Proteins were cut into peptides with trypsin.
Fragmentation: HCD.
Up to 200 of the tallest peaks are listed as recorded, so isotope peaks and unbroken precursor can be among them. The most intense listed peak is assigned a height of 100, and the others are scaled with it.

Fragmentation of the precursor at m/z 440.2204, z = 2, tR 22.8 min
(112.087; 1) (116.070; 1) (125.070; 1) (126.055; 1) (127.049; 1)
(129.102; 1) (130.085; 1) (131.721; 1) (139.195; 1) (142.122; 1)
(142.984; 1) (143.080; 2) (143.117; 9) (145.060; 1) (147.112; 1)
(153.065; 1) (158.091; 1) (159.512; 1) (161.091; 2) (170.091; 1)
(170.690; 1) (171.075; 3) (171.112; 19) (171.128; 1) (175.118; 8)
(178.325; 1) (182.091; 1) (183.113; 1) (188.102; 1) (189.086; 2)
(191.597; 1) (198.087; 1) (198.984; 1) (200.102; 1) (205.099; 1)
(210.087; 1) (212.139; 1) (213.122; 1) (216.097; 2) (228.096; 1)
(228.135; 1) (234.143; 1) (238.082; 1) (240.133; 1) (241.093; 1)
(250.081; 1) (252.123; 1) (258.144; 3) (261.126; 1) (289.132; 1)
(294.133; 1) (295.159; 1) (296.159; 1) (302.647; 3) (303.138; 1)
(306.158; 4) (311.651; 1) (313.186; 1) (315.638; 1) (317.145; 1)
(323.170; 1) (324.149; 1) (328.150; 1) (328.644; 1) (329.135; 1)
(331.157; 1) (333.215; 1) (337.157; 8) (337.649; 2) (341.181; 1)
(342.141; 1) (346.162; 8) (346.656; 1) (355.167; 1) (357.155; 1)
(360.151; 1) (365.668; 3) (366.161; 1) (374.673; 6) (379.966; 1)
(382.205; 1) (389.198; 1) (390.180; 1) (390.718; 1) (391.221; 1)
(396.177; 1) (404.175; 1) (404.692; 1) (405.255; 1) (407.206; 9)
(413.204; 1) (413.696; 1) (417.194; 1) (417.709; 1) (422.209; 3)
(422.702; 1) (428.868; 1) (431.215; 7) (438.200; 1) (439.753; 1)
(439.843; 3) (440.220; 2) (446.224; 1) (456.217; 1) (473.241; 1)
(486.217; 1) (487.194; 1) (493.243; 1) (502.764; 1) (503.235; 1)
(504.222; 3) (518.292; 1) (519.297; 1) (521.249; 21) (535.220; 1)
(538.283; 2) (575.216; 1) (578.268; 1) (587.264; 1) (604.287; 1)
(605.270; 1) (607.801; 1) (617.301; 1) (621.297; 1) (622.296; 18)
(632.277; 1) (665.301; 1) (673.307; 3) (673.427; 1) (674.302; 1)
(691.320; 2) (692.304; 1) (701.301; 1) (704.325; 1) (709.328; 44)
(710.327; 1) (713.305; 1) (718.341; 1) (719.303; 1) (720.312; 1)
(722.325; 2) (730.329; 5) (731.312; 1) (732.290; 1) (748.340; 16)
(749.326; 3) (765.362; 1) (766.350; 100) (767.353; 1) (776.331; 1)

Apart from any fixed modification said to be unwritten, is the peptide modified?
No, none to report.

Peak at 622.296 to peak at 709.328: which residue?
Peak-to-peak difference 87.032; matches serine (S), residue mass 87.032.

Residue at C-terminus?
Arginine, i.e. R.

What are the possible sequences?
{"LGSTNTMR": 0.99}

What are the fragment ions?
112.09 immonium R-NH3, 127.05 internal-GS-H2O, 143.12 a2, 145.06 internal-GS, 158.09 y1-NH3, 161.09 internal-ST-CO, 171.08 internal-ST-H2O, 171.11 b2, 175.12 y1, 188.10 internal-TN-CO, 189.09 internal-ST, 198.09 internal-TN-H2O, 216.10 internal-TN, 240.13 b3-H2O, 252.12 y4-H2O++, 258.14 b3, 261.13 y4++, 289.13 y2-NH3, 302.65 y5-H2O++, 303.14 y5-NH3++, 306.16 y2, 311.65 y5++, 317.15 internal-TNT, 341.18 b4-H2O, 346.16 y6-H2O++, 346.66 y6-NH3++, 355.17 y6++, 360.15 internal-GSTN, 374.67 y7-H2O++, 389.20 y3-H2O, 390.18 y3-NH3, 404.18 internal-STNT, 407.21 y3, 431.22 prec-H2O++, 440.22 prec++, 503.24 y4-H2O, 504.22 y4-NH3, 521.25 y4, 604.29 y5-H2O, 605.27 y5-NH3, 622.30 y5, 691.32 y6-H2O, 692.30 y6-NH3, 709.33 y6, 710.33 y6 13C, 748.34 y7-H2O, 749.33 y7-NH3, 766.35 y7, 767.35 y7 13C

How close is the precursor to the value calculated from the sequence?
Error -2.0 ppm vs. calculated m/z 440.2213.